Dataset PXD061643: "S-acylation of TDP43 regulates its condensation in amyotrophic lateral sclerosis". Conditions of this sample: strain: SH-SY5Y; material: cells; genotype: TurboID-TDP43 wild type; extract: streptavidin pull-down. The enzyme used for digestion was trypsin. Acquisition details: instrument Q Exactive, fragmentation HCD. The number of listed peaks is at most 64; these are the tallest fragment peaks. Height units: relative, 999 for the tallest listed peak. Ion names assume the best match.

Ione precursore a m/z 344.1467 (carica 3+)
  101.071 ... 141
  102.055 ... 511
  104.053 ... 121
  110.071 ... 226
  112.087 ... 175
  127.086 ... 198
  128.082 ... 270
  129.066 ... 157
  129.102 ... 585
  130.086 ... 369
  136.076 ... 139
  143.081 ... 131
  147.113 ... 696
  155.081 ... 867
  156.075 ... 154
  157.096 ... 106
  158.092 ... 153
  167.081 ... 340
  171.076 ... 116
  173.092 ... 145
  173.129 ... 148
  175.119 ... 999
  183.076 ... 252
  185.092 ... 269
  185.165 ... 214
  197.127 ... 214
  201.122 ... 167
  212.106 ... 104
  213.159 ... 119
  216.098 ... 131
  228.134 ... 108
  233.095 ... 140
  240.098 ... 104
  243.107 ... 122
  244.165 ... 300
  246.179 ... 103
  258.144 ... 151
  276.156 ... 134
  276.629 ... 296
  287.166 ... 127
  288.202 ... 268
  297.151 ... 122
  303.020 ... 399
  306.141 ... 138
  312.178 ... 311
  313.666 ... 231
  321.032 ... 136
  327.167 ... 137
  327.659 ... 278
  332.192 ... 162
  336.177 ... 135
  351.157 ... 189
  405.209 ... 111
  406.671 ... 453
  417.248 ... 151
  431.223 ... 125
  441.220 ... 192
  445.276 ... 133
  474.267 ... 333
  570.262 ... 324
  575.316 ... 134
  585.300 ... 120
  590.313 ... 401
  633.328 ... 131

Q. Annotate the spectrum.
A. a1 102.055 | immonium M 104.053 | immonium H 110.071 | immonium R-NH3 112.087 | y1-NH3 158.092 | a2 173.092 | y1 175.119 | b2-H2O 183.076 | y3-H2O++ 212.106 | y4-H2O++ 276.629 | y2 312.178 | y5++ 351.157 | y6-H2O++ 406.671 | y3 441.220 | y4 570.262

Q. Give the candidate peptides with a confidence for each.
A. EAEMEEHR
Estimated confidence: very strong, 99%